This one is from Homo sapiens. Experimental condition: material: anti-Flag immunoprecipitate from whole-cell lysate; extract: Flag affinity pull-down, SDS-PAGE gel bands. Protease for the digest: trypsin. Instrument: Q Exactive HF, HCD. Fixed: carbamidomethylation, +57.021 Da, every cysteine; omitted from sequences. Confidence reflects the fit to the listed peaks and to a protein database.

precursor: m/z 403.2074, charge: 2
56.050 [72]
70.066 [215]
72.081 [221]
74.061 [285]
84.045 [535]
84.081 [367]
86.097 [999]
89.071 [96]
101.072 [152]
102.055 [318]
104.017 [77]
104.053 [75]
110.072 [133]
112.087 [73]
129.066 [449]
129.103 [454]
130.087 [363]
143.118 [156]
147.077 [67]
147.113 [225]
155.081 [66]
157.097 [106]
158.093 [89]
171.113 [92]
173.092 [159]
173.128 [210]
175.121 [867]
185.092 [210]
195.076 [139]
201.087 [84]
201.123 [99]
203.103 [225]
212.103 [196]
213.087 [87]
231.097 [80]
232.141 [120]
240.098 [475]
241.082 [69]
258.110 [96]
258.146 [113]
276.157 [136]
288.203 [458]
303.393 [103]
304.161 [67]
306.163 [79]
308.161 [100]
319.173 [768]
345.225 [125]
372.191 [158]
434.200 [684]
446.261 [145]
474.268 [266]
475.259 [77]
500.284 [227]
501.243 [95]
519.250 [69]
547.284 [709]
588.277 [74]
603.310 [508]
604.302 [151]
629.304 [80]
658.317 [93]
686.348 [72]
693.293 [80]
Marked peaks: y1 175.12, y3 345.23, y4 474.27, y5 603.31, b2 203.10, y1-NH3 158.09, y6-H2O 686.35, b2-H2O 185.09, a1 74.06, imm. V 72.08, imm. E-H2O 84.05, imm. E 102.06, imm. R-NH3 112.09
ID: TTEEVAR
How sure: 95%
Competing matches: none found
Calculated monoisotopic mass: 804.3977 Da; Precursor mass error: +3.1 ppm; Matched intensity: 27%; Bond coverage: 4 of 6; Precursor neutral mass: 804.400 Da; Order taken from the database: V5-A6